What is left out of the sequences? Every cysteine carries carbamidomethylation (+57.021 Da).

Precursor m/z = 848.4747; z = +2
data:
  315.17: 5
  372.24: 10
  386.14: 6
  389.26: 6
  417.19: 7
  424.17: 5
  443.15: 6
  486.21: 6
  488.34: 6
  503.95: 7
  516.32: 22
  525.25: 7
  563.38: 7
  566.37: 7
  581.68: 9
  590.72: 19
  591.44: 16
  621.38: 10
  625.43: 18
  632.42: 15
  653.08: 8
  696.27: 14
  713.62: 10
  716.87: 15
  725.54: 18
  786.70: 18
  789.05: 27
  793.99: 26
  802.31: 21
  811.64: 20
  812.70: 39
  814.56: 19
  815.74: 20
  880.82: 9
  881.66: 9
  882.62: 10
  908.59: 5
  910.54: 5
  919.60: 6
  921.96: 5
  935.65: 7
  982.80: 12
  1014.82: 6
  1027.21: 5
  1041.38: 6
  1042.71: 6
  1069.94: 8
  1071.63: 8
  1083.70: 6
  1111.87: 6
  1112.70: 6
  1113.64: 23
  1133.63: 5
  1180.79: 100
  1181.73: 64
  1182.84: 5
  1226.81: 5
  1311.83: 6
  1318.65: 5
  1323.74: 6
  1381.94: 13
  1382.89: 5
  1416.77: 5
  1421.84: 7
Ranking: {"VFVGLPTTGGAAPAAAPAK": "99%"}
Modified residues: none | Monoisotopic mass: 1694.9356 Da | Bonds covered: 7 of 18 | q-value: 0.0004 | Observed mass: 1694.935 Da | Residues whose order the peaks leave open: V1-F2, V3-L5, G9-A12, P13-A16, P17-K19
Fragment assignments: 315.17 y3, 625.43 y7, 982.80 y12, 1083.70 y13, 1180.79 y14, 725.54 y17(2+), 516.32 b5, 815.74 b8, 1071.63 b12, 1381.94 b16, 488.34 a5, 1181.73 y14 isotope, 1382.89 b16 isotope

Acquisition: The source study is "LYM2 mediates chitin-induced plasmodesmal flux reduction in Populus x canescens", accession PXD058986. The sample comes from Populus tremula x Populus alba. The protease used was trypsin. Instrument | LTQ Orbitrap Velos. Low-resolution MS/MS; allow 0.5 m/z on fragment masses.